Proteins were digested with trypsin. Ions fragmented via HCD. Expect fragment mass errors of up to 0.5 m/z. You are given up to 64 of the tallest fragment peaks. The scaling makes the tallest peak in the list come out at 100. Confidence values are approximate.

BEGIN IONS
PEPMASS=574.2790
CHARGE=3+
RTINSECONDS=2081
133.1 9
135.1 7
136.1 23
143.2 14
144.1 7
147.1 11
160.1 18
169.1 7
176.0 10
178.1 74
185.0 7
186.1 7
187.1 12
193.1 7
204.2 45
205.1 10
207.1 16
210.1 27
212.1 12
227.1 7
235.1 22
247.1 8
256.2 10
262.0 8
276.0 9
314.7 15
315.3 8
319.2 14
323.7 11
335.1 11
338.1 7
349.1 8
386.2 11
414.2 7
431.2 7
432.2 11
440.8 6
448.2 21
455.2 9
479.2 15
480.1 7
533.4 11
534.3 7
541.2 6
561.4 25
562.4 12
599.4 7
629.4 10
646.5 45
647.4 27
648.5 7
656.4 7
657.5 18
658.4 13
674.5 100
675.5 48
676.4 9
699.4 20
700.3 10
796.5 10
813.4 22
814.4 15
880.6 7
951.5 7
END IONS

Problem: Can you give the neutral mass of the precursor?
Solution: Taking the proton mass 1.00728 off the m/z and then multiplying by 3 gives 1719.815 Da.

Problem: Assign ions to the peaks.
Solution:
147.1 → y(1) +K
204.2 → y(2) +G
319.2 → y(3) +D
479.2 → y(4) +C(cam)
699.4 → y(6) +GY
813.4 → y(7) +N
448.2 → b(3) +QYR
561.4 → b(4) +L
674.5 → b(5) +I
386.2 → b(6)++ +P
186.1 → y(2)-H2O
187.1 → y(2)-NH3
431.2 → b(3)-NH3
656.4 → b(5)-H2O
657.5 → b(5)-NH3
136.1 → imm Y
562.4 → b(4) isotope
675.5 → b(5) isotope
700.3 → y(6) isotope

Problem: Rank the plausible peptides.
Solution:
1) QYRLIPHNGYC(cam)DGK (confidence 0.99)

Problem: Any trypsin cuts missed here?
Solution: Cleavage did not occur after R3; the total is 1.